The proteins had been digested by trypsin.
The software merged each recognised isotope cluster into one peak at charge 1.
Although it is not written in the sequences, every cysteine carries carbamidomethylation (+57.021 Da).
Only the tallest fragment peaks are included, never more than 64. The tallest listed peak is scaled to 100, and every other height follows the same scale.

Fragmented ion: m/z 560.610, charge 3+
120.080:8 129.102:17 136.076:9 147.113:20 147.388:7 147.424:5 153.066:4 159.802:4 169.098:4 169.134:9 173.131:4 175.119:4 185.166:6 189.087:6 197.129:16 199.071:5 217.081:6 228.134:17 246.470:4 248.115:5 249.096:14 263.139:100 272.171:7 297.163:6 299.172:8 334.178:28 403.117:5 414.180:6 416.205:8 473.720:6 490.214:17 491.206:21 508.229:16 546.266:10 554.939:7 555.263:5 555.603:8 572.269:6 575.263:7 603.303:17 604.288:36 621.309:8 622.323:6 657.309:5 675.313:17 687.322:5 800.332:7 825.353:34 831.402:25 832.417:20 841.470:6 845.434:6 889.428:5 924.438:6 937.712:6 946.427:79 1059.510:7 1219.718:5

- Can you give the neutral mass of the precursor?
  1678.808 Da, obtained as 3 × (m/z − 1.00728).

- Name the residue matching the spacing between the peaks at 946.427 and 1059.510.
  Spacing 113.083 -> leucine or isoleucine (L/I), residue mass 113.084.

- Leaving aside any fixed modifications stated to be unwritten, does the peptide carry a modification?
  No, none to report.

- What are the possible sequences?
  1. QHQNLLDGVEHFDK, 99%

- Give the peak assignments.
  946.43 [y8], 604.29 [b5-NH3], 831.40 [y7], 491.21 [b4-NH3], 147.11 [y1], 228.13 [internal NL], 603.30 [b5-H2O], 129.10 [y1-H2O], 675.31 [y5], 490.21 [b4-H2O], 508.23 [b4], 249.10 [b2-NH3], 546.27 [y4], 621.31 [b5], 120.08 [imm. F], 416.21 [y7++], 1059.51 [y9], 554.94 [p-NH3+++], 473.72 [y8++], 414.18 [internal EHF], 657.31 [y5-H2O], 889.43 [b8-NH3], 248.12 [b2-H2O]

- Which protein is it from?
  SFRICE_003367 (LOC118276119, A0A2H1WUG0, Spodoptera frugiperda), residues 130 to 143; number of other genes with the same peptide: 1.

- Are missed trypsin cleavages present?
  Missed cleavages: none.

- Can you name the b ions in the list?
  b4 and b5.